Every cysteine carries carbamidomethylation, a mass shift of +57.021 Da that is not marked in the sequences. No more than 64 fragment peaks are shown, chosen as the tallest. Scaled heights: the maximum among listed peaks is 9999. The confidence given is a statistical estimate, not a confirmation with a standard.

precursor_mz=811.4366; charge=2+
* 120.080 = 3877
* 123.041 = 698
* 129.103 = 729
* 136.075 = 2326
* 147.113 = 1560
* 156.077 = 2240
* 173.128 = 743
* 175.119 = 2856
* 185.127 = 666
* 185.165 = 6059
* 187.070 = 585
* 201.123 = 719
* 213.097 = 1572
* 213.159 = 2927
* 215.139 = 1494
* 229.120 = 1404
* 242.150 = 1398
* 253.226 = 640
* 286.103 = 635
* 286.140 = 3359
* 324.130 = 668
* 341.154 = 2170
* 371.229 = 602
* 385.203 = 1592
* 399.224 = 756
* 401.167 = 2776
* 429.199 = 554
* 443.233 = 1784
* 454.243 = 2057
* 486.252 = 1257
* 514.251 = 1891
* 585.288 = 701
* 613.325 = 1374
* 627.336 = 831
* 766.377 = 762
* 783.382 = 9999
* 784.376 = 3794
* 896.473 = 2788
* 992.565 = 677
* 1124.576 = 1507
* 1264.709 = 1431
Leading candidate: VIDGLDLLPTMLQGH, near certain, 99%
Modifications: none
Formula: C72H120N18O22S
Monoisotopic mass: 1620.8545 Da
Mass error: +2.5 ppm
Matched intensity: 63%
Bond coverage: 11 of 14
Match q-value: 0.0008
Peptide ends: one end was not made by the enzyme
Fragment matches: 156.077 (y1), 213.097 (y2), 341.154 (y3), 454.243 (y4), 585.288 (y5), 783.382 (y7), 896.473 (y8), 1124.576 (y10), 213.159 (b2), 385.203 (b4), 613.325 (b6), 324.130 (y3-NH3), 185.165 (a2), 201.123 (internal ID-CO), 229.120 (internal ID), 242.150 (internal LQ), 286.140 (internal IDG), 399.224 (internal IDGL), 401.167 (internal DGLD), 443.233 (internal LPTM)

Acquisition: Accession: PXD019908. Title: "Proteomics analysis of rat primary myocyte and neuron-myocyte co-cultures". The sample was prepared from Rattus norvegicus. The sample: material: neonatal cardiomyocyte and sympathetic neuron co-culture cells; treatment: co-culture with sympathetic stellate neurons. Digested with trypsin. Instrument for these spectra: Q Exactive.